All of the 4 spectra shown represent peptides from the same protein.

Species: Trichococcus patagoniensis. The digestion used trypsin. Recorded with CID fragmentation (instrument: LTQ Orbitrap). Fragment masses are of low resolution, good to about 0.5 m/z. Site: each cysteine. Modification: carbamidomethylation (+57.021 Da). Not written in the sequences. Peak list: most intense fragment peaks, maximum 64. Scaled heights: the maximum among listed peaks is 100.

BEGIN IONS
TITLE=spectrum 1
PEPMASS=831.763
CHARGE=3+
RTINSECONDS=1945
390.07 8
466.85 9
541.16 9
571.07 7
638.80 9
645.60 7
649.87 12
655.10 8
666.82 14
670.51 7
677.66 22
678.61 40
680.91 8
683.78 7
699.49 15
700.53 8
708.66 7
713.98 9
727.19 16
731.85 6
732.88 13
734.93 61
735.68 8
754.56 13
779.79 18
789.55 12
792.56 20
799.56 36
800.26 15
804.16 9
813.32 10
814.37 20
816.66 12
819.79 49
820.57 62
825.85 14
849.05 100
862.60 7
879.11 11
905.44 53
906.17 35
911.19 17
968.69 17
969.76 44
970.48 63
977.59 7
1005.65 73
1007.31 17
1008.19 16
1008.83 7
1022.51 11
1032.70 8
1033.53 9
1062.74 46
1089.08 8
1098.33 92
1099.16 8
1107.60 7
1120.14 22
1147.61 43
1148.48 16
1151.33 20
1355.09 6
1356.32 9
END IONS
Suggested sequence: QAVANAEIVELPHVMVHDEVHR
Estimated confidence: confident
Fragment matches:
- y14^2+, 849.05
- y19^2+, 1098.33
- y17^2+, 1005.65
- y16^2+, 970.48
- y12^2+, 734.93
- y15^2+, 905.44
- y18^2+, 1062.74
- y20^2+, 1147.61
- y11^2+, 678.61
- y13^2+, 799.56
- b21-18^2+, 1151.33
- y6, 792.56
- b18-18^2+, 968.69
- b17-18^2+, 911.19
- precursor-18^3+, 825.85
- y8, 1022.51
- y5, 655.10
- y19-18^2+, 1089.08
- b18^2+, 977.59

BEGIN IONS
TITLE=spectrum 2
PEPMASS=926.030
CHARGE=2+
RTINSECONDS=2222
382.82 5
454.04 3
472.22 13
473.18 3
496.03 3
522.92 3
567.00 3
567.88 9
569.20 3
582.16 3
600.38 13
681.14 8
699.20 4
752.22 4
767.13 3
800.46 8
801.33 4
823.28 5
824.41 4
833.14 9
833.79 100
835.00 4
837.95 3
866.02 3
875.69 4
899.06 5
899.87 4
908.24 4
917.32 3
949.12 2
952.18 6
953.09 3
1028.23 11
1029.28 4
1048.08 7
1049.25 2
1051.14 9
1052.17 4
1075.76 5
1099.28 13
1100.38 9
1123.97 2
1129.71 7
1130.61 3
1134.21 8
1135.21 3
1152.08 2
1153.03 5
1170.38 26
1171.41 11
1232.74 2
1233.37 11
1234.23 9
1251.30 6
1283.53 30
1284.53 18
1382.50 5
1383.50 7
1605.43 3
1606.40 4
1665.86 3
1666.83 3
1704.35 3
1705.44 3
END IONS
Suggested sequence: GQPWVIAAEVTVKPEVK
Estimated confidence: confident
Fragment matches:
- y15^2+, 833.79
- y12, 1283.53
- y11, 1170.38
- y12 isotope, 1284.53
- y5, 600.38
- y4, 472.22
- y10, 1099.28
- y11 isotope, 1171.41
- y9, 1028.23
- b12-18, 1233.37
- b10, 1051.14
- b12-18 isotope, 1234.23
- b5, 567.88
- y10 isotope, 1100.38
- b6, 681.14
- b11-18, 1134.21
- b12, 1251.30
- b9, 952.18
- y13, 1382.50
- b8, 823.28
- y6, 699.20
- y9 isotope, 1029.28
- b7, 752.22
- b10 isotope, 1052.17
- b9 isotope, 953.09
- y15 isotope, 1666.83
- y4 isotope, 473.18
- y15, 1665.86
- y5-18, 582.16
- y4-18, 454.04
- b15, 1605.43

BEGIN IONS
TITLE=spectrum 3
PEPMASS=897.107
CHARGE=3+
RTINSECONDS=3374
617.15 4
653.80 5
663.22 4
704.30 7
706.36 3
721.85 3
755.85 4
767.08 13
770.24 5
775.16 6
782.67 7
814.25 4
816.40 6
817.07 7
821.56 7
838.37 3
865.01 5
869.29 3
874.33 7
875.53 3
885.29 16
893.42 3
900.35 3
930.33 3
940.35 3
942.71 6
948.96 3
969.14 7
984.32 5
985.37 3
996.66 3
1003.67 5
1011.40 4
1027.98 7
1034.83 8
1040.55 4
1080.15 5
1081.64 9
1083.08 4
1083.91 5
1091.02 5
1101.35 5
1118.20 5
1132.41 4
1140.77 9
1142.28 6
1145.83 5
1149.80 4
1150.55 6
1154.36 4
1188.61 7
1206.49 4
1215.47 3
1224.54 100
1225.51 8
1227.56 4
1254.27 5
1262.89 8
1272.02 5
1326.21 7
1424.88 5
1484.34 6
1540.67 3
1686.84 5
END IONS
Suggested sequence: QLPALDDEFAKDVDEEVASLDELK
Estimated confidence: confident
Fragment matches:
- y22^2+, 1224.54
- y20^2+, 1140.77
- b23-18^2+, 1262.89
- y8, 874.33
- y6, 704.30
- y7, 775.16
- b15, 1686.84
- y19^2+, 1083.91
- b9-18, 1011.40
- y5, 617.15
- y10, 1132.41
- b13^2+, 721.85

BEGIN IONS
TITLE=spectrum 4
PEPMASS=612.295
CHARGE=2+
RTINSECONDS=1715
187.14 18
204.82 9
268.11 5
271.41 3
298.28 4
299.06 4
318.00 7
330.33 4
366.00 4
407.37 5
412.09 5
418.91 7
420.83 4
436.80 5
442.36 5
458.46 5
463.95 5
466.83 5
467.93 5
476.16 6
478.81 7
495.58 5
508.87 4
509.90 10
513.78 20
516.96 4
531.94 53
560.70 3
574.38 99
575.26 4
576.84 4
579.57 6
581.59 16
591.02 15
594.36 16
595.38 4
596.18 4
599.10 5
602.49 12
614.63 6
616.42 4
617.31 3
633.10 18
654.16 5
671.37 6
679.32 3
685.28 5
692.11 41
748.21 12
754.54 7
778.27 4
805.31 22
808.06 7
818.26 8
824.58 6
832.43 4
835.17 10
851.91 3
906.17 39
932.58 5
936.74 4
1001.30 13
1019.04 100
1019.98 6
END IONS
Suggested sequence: AM[Oxidation]SIITDSAIEG
Estimated confidence: confident
Fragment matches:
- b10, 1019.04
- b5, 531.94
- y7, 692.11
- b9, 906.17
- y8, 805.31
- b6, 633.10
- y6, 591.02
- b10-18, 1001.30
- b7, 748.21
- b8, 835.17
- y2, 204.82
- b4, 418.91
- y3, 318.00
- b10 isotope, 1019.98
- y5, 476.16

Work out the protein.
Trigger factor (tig, A0A2T5ILQ5).

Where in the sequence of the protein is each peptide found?
GQPWVIAAEVTVKPEVK (101-117), QLPALDDEFAKDVDEEVASLDELK (245-268), QAVANAEIVELPHVMVHDEVHR (294-315), AMSIITDSAIEG (415-426).

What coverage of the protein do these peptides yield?
75 of 426 residues covered (18%).